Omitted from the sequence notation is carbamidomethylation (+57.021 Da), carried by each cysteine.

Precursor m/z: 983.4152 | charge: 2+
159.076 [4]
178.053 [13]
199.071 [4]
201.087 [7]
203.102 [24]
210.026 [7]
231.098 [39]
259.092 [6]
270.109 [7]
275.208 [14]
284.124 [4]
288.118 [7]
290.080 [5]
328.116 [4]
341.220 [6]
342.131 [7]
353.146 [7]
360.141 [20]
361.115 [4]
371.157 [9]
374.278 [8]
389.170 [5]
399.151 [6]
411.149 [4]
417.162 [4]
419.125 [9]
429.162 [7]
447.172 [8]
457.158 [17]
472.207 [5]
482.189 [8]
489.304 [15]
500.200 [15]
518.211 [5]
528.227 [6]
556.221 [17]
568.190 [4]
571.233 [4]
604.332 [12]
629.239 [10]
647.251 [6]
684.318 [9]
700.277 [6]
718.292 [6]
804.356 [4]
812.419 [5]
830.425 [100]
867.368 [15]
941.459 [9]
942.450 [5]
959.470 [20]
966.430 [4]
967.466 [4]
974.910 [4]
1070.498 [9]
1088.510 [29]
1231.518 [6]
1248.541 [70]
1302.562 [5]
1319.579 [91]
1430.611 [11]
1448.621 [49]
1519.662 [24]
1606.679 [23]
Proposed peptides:
  TEESAEACEEPEDDVKK | 99%
PTMs: only the fixed ones
Molecular formula: C78H124N20O37S
Precursor error: +0.1 ppm
Intensity explained: 84%
Bond coverage: 13 of 16
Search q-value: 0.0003
Taxon: Mus musculus
Measured neutral mass: 1964.816 Da
Residues whose order the peaks leave open: T1-E2, P11-E12
Assigned peaks: int SA = 159.076; int AE = 201.087; a2 = 203.102; b2 = 231.098; int EE = 259.092; int ESA-H2O = 270.109; y2 = 275.208; int ESA = 288.118; int CE = 290.080; b3-H2O = 342.131; b3 = 360.141; y3 = 374.278; int EESA = 417.162; int CEE = 419.125; b4-H2O = 429.162; b4 = 447.172; int PEDD = 457.158; y4 = 489.304; b5-H2O = 500.200; b5 = 518.211; y5 = 604.332; b6-H2O = 629.239; b6 = 647.251; int PEDDVK = 684.318; b7-H2O = 700.277; b7 = 718.292; y7-H2O = 812.419; y7 = 830.425; y8-H2O = 941.459; y8-NH3 = 942.450; y8 = 959.470; p-NH3++ = 974.910; y9-H2O = 1070.498; y9 = 1088.510; y10-NH3 = 1231.518; y10 = 1248.541; y11-NH3 = 1302.562; y11 = 1319.579; y12-H2O = 1430.611; y12 = 1448.621; y13 = 1519.662; y14 = 1606.679

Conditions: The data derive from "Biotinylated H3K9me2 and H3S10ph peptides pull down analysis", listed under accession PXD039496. Sample source (organism): Mus musculus. Experimental condition: strain: EGFP-SSC cell line; material: spermatogonial stem cell lysate; time: 48 h differentiation co-culture; extract: biotin-streptavidin peptide pull-down, on-bead digest. The peptides result from digestion with trypsin. Tandem mass spectra were obtained on Orbitrap Fusion Lumos. Where isotope peaks gave a fragment's charge, it was converted to its singly charged m/z.